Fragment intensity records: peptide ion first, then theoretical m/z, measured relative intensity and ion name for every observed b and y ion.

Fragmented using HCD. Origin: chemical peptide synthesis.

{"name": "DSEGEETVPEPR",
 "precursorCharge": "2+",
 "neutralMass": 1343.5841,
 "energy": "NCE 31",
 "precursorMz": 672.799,
 "peak_list": {"175.12": [20, "y1"], "203.07": [110, "b2"], "272.17": [360, "y2"], "332.11": [40, "b3"], "389.13": [50, "b4"], "401.21": [30, "y3"], "498.27": [999, "y4"], "518.17": [80, "b5"], "597.34": [200, "y5"], "647.22": [30, "b6"], "698.38": [330, "y6"], "748.26": [40, "b7"], "827.43": [350, "y7"], "956.47": [110, "y8"], "1013.49": [370, "y9"], "1142.53": [30, "y10"]}}

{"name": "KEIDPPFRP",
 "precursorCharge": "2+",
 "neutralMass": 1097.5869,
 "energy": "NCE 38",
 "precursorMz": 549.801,
 "peak_list": {"116.07": [110, "y1"], "258.14": [30, "b2"], "272.17": [10, "y2"], "307.18": [20, "y5(2+)"], "371.23": [30, "b3"], "419.24": [20, "y3"], "486.26": [70, "b4"], "516.29": [140, "y4"], "613.35": [999, "y5"], "728.37": [10, "y6"], "841.46": [20, "y7"], "970.50": [50, "y8"]}}

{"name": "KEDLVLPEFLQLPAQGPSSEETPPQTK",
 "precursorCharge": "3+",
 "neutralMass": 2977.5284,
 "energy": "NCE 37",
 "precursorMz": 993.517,
 "peak_list": {"147.11": [20, "y1"], "248.16": [60, "y2"], "258.14": [30, "b2"], "373.17": [50, "b3"], "376.22": [20, "y3"], "473.27": [170, "y4"], "486.26": [60, "b4"], "536.29": [10, "b9(2+)"], "570.32": [999, "y5"], "585.32": [120, "b5"], "600.79": [20, "y11(2+)"], "671.37": [120, "y6"], "698.41": [230, "b6"], "777.38": [20, "y15(2+)"], "795.46": [10, "b7"], "800.41": [40, "y7"], "924.50": [100, "b8"], "929.46": [30, "y8"], "1016.49": [40, "y9"], "1071.57": [100, "b9"], "1103.52": [20, "y10"], "1184.66": [50, "b10"], "1200.57": [70, "y11"], "1257.60": [90, "y12"], "1312.71": [40, "b11"], "1425.80": [20, "b12"], "1456.69": [10, "y14"], "1553.74": [70, "y15"]}}

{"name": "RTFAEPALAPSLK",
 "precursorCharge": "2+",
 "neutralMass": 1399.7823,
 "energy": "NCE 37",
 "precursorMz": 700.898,
 "peak_list": {"147.11": [340, "y1"], "260.20": [370, "y2"], "347.23": [190, "y3"], "351.68": [130, "b6(2+)"], "387.20": [90, "b7(2+)"], "443.74": [50, "b8(2+)"], "444.28": [819, "y4"], "476.26": [70, "b4"], "479.26": [20, "b9(2+)"], "515.32": [160, "y5"], "605.30": [460, "b5"], "628.40": [20, "y6"], "773.39": [759, "b7"], "796.49": [60, "y8"], "886.48": [619, "b8"], "957.52": [999, "b9"], "1141.60": [200, "b11"], "1254.68": [30, "b12"]}}

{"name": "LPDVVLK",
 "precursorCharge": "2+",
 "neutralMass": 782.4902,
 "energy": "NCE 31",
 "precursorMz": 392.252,
 "peak_list": {"147.11": [260, "y1"], "211.14": [50, "b2"], "260.20": [280, "y2"], "326.17": [40, "b3"], "335.71": [999, "y6(2+)"], "359.27": [180, "y3"], "425.24": [90, "b4"], "458.33": [220, "y4"], "524.31": [130, "b5"], "573.36": [440, "y5"], "670.41": [699, "y6"]}}

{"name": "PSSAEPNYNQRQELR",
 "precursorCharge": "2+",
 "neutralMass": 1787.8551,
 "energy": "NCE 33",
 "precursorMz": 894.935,
 "peak_list": {"175.12": [300, "y1"], "185.09": [120, "b2"], "272.12": [100, "b3"], "288.20": [529, "y2"], "343.16": [110, "b4"], "472.20": [190, "b5"], "659.34": [999, "y10(2+)"], "759.38": [80, "y12(2+)"], "802.89": [90, "y13(2+)"], "807.88": [70, "b14(2+)"], "846.41": [90, "y14(2+)"], "1501.67": [160, "b13"]}}

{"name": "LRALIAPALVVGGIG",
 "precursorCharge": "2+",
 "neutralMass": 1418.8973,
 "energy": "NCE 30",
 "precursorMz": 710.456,
 "peak_list": {"189.12": [240, "y2"], "246.14": [70, "y3"], "270.19": [10, "b2"], "303.17": [140, "y4"], "368.25": [90, "b7(2+)"], "402.23": [200, "y5"], "403.77": [350, "b8(2+)"], "454.31": [40, "b4"], "460.31": [899, "b9(2+)"], "501.30": [50, "y6"], "509.84": [919, "b10(2+)"], "559.38": [170, "b11(2+)"], "567.40": [180, "b5"], "587.89": [220, "b12(2+)"], "616.40": [160, "b13(2+)"], "638.43": [350, "b6"], "735.49": [20, "b7"], "782.48": [60, "y9"], "806.52": [519, "b8"], "853.51": [30, "y10"], "919.61": [999, "b9"], "1018.68": [949, "b10"], "1117.75": [360, "b11"], "1174.77": [180, "b12"], "1231.79": [829, "b13"]}}

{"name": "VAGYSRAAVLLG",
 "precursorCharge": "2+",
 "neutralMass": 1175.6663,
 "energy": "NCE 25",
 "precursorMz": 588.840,
 "peak_list": {"171.11": [130, "b2"], "189.12": [480, "y2"], "228.13": [40, "b3"], "302.21": [110, "y3"], "388.71": [60, "b8(2+)"], "401.28": [20, "y4"], "438.24": [240, "b9(2+)"], "494.78": [400, "b10(2+)"], "551.32": [110, "b11(2+)"], "634.33": [10, "b6"], "705.37": [30, "b7"], "776.40": [150, "b8"], "786.48": [60, "y8"], "875.47": [569, "b9"], "949.55": [10, "y9"], "988.56": [999, "b10"], "1006.57": [220, "y10"], "1077.61": [50, "y11"]}}